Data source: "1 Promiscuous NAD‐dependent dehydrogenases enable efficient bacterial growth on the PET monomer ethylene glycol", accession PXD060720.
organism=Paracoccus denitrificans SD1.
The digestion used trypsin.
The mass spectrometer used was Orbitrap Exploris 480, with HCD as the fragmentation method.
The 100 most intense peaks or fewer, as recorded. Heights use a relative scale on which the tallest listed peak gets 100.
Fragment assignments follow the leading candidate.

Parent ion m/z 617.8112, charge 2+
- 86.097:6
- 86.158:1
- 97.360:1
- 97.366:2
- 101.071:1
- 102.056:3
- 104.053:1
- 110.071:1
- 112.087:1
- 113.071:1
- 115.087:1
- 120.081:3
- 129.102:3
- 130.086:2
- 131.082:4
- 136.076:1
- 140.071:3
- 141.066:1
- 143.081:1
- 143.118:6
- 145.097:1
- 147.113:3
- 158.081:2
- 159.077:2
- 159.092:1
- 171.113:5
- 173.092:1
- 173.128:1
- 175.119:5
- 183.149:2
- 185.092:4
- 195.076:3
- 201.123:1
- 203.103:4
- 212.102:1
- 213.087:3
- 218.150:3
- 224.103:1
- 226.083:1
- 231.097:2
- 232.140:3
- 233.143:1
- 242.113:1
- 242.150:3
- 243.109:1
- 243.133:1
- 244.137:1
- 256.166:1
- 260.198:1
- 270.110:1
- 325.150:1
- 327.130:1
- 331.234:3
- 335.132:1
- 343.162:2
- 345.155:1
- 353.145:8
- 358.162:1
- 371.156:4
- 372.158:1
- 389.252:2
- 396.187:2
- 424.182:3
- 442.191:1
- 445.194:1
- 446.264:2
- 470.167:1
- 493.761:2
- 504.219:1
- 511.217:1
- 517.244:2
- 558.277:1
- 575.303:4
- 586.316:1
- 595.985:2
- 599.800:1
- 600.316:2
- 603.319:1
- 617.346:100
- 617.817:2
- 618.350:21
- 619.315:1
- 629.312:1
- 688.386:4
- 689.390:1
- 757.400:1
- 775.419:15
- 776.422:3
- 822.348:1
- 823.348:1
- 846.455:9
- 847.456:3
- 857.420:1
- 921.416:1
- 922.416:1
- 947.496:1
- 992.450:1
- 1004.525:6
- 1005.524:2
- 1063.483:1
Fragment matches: [(775.42, "y(7)"), (846.46, "y(8)"), (1004.53, "y(10)"), (86.10, "imm L/I"), (131.08, "internal-TG-CO"), (371.16, "b(4)-H2O"), (688.39, "y(6)"), (203.10, "a(2)"), (575.30, "y(5)"), (129.10, "y(1)-H2O"), (776.42, "y(7) iso1"), (847.46, "y(8) iso1"), (218.15, "y(2)"), (147.11, "y(1)"), (213.09, "b(2)-H2O"), (331.23, "y(3)"), (102.06, "a(1)"), (231.10, "b(2)"), (446.26, "y(4)"), (1005.52, "y(10) iso1"), (159.08, "internal-TG"), (493.76, "y(10)-H2O^2+"), (130.09, "y(1)-NH3"), (201.12, "y(2)-NH3"), (445.19, "internal-SLED"), (141.07, "internal-TG-H2O"), (442.19, "b(5)-H2O"), (145.10, "internal-TA-CO"), (173.09, "internal-TA"), (947.50, "y(9)"), (270.11, "b(3)-H2O"), (558.28, "y(5)-NH3"), (689.39, "y(6) iso1"), (372.16, "b(4)-H2O iso1"), (243.13, "internal-LE"), (358.16, "internal-LED")]
Proposed peptide: ETGTASLEDLAK
Est. probability: 0.99
Mods: none | Elemental formula: C51H87N13O22 | Theoretical neutral mass: 1233.6089 Da | Precursor error: -0.8 ppm | Cleavages seen: 10 of 11 | Protein match: (Glutamate--ammonia-ligase) adenylyltransferase (Pden_2167, A1B415) | Position in protein: 897-908 | Precursor neutral mass: 1233.608 Da | Stretches of unproven order: E1-T2
Further peaks fit a co-eluting peptide: AVAAGM(ox)NPMDLK (2+), giving b(2) 171.11, b(3) 242.15, y(2) 260.20, b(6) 517.24, y(5) 603.32, y(8) 921.42, y(9) 992.45, y(10) 1063.48